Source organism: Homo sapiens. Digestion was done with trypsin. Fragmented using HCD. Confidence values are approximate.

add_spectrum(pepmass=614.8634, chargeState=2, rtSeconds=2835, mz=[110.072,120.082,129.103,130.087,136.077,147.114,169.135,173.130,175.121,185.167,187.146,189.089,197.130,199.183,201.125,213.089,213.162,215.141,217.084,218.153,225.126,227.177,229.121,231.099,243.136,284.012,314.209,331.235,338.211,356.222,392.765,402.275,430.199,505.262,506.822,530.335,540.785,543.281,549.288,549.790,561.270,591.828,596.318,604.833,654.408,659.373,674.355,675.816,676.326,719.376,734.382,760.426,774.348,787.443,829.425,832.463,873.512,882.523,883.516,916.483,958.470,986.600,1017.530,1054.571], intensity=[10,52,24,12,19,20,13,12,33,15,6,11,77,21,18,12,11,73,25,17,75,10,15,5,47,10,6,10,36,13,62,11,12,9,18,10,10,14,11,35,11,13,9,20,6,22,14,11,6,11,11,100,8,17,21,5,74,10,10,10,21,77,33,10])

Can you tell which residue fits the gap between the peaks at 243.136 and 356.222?
With a residue mass of 113.084, leucine or isoleucine (L/I) matches the gap of 113.086.

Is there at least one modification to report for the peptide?
Yes, the peptide carries acetylation on the N-terminus.

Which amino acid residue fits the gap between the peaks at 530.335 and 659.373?
The peaks are 129.038 apart, matching glutamate (E) with residue mass 129.043.

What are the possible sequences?
1. (ac)-SILLTEQALAK, probability 0.90

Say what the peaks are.
y7 at 760.43 | y9 at 986.60 | b2-H2O at 225.13 | y8 at 873.51 | a2 at 215.14 | b2 at 243.14 | b3-H2O at 338.21 | y1-H2O at 129.10 | y6 at 659.37 | internal IL-CO at 199.18 | y1 at 147.11 | y2-NH3 at 201.13 | y2 at 218.15 | b3 at 356.22 | y1-NH3 at 130.09 | internal TE-H2O at 213.09 | internal TEQA at 430.20 | y4 at 402.28 | internal IL at 227.18 | y3 at 331.24 | y5 at 530.34 | y3-NH3 at 314.21 | internal TE at 231.10

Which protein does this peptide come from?
Extracellular glycoprotein lacritin (LACRT, Q9GZZ8), residues 91 to 101.